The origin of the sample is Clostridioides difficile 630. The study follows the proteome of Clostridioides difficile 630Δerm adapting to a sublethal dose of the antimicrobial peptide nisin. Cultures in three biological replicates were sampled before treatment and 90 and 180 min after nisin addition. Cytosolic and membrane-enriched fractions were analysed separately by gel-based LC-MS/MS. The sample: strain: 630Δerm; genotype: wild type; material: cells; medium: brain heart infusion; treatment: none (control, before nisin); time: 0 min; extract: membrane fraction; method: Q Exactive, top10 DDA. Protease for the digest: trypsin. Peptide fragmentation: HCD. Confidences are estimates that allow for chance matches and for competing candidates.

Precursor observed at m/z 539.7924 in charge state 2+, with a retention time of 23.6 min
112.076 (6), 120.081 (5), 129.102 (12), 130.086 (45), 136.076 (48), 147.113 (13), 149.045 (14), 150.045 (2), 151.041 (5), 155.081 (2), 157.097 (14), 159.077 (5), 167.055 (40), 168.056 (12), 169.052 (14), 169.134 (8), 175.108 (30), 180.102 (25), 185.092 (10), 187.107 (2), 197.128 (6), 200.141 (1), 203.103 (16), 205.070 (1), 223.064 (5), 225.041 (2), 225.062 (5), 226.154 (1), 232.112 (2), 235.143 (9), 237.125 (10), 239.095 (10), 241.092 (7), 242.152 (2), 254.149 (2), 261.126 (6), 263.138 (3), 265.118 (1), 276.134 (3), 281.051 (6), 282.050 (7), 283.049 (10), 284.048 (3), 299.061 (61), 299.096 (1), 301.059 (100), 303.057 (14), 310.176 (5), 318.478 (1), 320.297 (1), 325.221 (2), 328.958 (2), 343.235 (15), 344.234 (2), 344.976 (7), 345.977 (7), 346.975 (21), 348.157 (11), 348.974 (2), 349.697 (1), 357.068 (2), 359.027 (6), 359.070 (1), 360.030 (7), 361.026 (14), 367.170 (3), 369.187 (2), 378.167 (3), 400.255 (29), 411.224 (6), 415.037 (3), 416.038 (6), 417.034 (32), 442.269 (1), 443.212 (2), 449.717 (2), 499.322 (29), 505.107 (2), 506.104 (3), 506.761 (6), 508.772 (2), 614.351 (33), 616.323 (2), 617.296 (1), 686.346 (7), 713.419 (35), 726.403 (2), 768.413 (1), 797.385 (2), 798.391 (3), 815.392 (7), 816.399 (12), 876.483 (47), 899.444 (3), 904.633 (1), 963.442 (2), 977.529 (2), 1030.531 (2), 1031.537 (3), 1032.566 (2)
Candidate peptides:
- TTYVDVGPVK (0.99)
Precursor error: -0.4 ppm | Measured neutral mass: 1077.570 Da | Order not fixed by the main ion series: P8-V9
Peak labels: 129.102 y1-H2O; 130.086 y1-NH3; 136.076 imm. Y; 147.113 y1; 175.108 a2; 185.092 b2-H2O; 203.103 b2; 254.149 int. VGP; 325.221 y3-H2O; 343.235 y3; 348.157 b3-H2O; 378.167 int. YVD; 400.255 y4; 499.322 y5; 614.351 y6; 713.419 y7; 815.392 b8-H2O; 876.483 y8; 977.529 y9